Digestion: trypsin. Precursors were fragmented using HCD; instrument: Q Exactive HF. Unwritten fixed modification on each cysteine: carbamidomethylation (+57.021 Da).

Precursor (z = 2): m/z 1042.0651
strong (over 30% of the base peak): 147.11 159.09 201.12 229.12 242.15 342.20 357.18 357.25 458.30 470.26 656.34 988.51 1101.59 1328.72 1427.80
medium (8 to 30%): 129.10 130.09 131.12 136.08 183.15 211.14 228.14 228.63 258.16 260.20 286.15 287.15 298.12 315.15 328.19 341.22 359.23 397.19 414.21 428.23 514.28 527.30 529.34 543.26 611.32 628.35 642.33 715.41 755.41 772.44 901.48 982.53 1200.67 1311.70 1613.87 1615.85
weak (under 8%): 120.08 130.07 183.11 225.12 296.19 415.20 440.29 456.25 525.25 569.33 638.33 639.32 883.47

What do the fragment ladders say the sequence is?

Taking the precursor at m/z 1042.0651 with its charge of 2+, we get a neutral mass of 2082.116 Da.

y ions: C-terminus first, starting mass water plus a proton (19.018):
y1 147.11: +128.09 = K
y2 260.20: +113.09 = L/I
y3 357.25: +97.05 = P
y4 458.30: +101.05 = T
y5 529.34: +71.04 = A
y6 715.41: +186.07 = W
y7 772.44: +57.03 = G
y8 901.48: +129.04 = E
y9 988.51: +87.03 = S
y10 1101.59: +113.08 = L/I
y11 1200.67: +99.08 = V
y12 1328.72: +128.05 = Q
y13 1427.80: +99.08 = V
y14 1613.87: +186.07 = W
Last y ion to MH+: 469.25 = an unassigned stretch

b series, N-terminal residue first, counted from a proton (1.007):
b2 229.12: +228.11 = a gap, perhaps D + L/I, or E + V, or M + P
b3 342.20: +113.08 = L/I
b4 470.26: +128.06 = Q
b5 656.34: +186.08 = W
b6 755.41: +99.07 = V
b7 883.47: +128.06 = Q
b8 982.53: +99.06 = V
b? 1311.70: +329.17 = an unassigned stretch

Combined: [228.11]LQWVQVLSEGWATPLK. These steps give only the mass of each gap. L stands for leucine or isoleucine, which have the same mass.

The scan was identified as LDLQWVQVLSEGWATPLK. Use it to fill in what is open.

- LD: calculated 228.111, observed 228.11
The whole peptide comes to 2082.115 Da, against 2082.116 measured.

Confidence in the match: 99%
Fragment annotation: 357.25 (y3); 242.15 (LQ internal); 229.12 (b2); 1328.72 (y12); 988.51 (y9); 1101.59 (y10); 458.30 (y4); 470.26 (b4); 357.18 (DLQ internal); 342.20 (b3); 656.34 (b5); 147.11 (y1); 159.09 (W immonium); 201.12 (a2); 1427.80 (y13); 1200.67 (y11); 772.44 (y7); 129.10 (y1-H2O); 228.14 (VQ internal); 543.26 (DLQW internal); 414.21 (QWV internal); 755.41 (b6); 1311.70 (b11); 183.15 (PL-CO internal); 628.35 (a5); 258.16 (WV-CO internal); 529.34 (y5); 1613.87 (y14); 286.15 (WV internal); 130.09 (y1-NH3); 211.14 (PL internal); 315.15 (QW internal); 287.15 (QW-CO internal); 428.23 (LQW internal); 260.20 (y2); 715.41 (y6); 341.22 (QVL internal); 901.48 (y8); 982.53 (b8); 440.29 (y4-H2O); 639.32 (b5-NH3); 883.47 (b7); 638.33 (b5-H2O)